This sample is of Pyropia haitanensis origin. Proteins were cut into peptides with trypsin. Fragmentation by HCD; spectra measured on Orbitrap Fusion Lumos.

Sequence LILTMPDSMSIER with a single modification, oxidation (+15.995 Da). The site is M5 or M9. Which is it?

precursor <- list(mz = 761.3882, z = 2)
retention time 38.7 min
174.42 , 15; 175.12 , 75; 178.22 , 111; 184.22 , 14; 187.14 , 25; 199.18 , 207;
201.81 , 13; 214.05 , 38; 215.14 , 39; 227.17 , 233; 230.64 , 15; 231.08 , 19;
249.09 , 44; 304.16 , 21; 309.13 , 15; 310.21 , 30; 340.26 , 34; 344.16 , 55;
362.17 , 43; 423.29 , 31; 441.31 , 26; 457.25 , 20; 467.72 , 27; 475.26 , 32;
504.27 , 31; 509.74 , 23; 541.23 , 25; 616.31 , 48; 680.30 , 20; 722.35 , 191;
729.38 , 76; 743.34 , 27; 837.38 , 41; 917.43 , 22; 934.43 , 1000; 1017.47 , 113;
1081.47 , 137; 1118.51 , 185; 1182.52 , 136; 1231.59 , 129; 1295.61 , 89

The modification sits at M5, so the peptide is LILTM[Oxidation]PDSMSIER. Compatible with y6 at 722.35, y7 at 837.38 and y8 at 934.43: M5. Not compatible: M9.

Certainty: almost certain
Explained peaks: y8 934.43; b2 227.17; a2 199.18; y6 722.35; y10-CH4SO 1118.51; y9 1081.47; y10 1182.52; y9-CH4SO 1017.47; y11 1295.61; precursor-CH4SO(2+) 729.38; y1 175.12; int LTM[Oxidation]-H2O 344.16; int TM[Oxidation] 249.09; int LTM[Oxidation] 362.17; y7 837.38; int LT 215.14; b3 340.26; int ILTM[Oxidation] 475.26; y4 504.27; b4-H2O 423.29; y8(2+) 467.72; b4 441.31; int LT-CO 187.14; y9(2+) 541.23; y2 304.16; int TM[Oxidation]-H2O 231.08